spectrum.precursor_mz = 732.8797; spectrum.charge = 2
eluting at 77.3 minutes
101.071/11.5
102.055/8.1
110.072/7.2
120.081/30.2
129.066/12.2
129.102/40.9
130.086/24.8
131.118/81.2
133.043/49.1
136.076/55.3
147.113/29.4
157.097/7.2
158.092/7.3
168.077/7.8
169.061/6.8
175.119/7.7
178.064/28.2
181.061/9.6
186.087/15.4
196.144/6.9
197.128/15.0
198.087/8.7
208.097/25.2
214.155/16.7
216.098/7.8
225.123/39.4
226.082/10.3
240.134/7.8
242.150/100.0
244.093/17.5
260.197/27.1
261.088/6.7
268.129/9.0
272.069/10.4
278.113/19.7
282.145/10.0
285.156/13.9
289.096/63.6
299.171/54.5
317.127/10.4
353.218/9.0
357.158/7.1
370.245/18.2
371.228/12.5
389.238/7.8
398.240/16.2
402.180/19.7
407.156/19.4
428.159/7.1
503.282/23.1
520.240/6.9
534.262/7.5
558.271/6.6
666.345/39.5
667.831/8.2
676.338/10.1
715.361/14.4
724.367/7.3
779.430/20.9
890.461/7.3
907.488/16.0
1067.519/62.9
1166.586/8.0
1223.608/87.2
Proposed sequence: LQGVC(+57.02)QIYNELK
Estimated probability: 99%
Modifications: carbamidomethylation on C5
Precursor error: +0.4 ppm
Matched intensity: 76%
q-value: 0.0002
Order taken from the database: none
Matched peaks:
101.071/11.5 <Q immonium>
102.055/8.1 <E immonium>
110.072/7.2 <unassigned>
120.081/30.2 <unassigned>
129.066/12.2 <unassigned>
129.102/40.9 <y1-H2O+>
130.086/24.8 <y1-NH3+>
131.118/81.2 <unassigned>
133.043/49.1 <C(cam) immonium>
136.076/55.3 <Y immonium>
147.113/29.4 <y1+>
157.097/7.2 <int. GV>
158.092/7.3 <int. QG-CO>
168.077/7.8 <unassigned>
169.061/6.8 <unassigned>
175.119/7.7 <unassigned>
178.064/28.2 <unassigned>
181.061/9.6 <unassigned>
186.087/15.4 <int. QG>
196.144/6.9 <unassigned>
197.128/15.0 <unassigned>
198.087/8.7 <unassigned>
208.097/25.2 <unassigned>
214.155/16.7 <a2+>
216.098/7.8 <int. NE-CO>
225.123/39.4 <b2-NH3+>
226.082/10.3 <int. NE-H2O>
240.134/7.8 <unassigned>
242.150/100.0 <b2+>
244.093/17.5 <int. NE>
260.197/27.1 <y2+>
261.088/6.7 <unassigned>
268.129/9.0 <unassigned>
272.069/10.4 <unassigned>
278.113/19.7 <int. YN>
282.145/10.0 <b3-NH3+>
285.156/13.9 <int. QGV>
289.096/63.6 <int. C(+57.02)Q>
299.171/54.5 <b3+>
317.127/10.4 <int. GVC(+57.02)>
353.218/9.0 <unassigned>
357.158/7.1 <unassigned>
370.245/18.2 <a4+>
371.228/12.5 <y3-H2O+>
389.238/7.8 <y3+>
398.240/16.2 <b4+>
402.180/19.7 <int. C(+57.02)QI>
407.156/19.4 <int. YNE>
428.159/7.1 <unassigned>
503.282/23.1 <y4+>
520.240/6.9 <int. IYNE>
534.262/7.5 <y8++>
558.271/6.6 <b5+>
666.345/39.5 <y5+>
667.831/8.2 <unassigned>
676.338/10.1 <y11++>
715.361/14.4 <unassigned>
724.367/7.3 <prec-NH3++>
779.430/20.9 <y6+>
890.461/7.3 <y7-NH3+>
907.488/16.0 <y7+>
1067.519/62.9 <y8+>
1166.586/8.0 <y9+>
1223.608/87.2 <y10+>

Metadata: This sample is of Brugia malayi origin. Experimental condition: material: microfilariae; time: microfilariae; treatment: PNGase F deglycosylation in 18O water; extract: total tryptic peptides (no enrichment). Enzyme used for proteolysis: trypsin. Instrument = Q Exactive; fragmentation = HCD.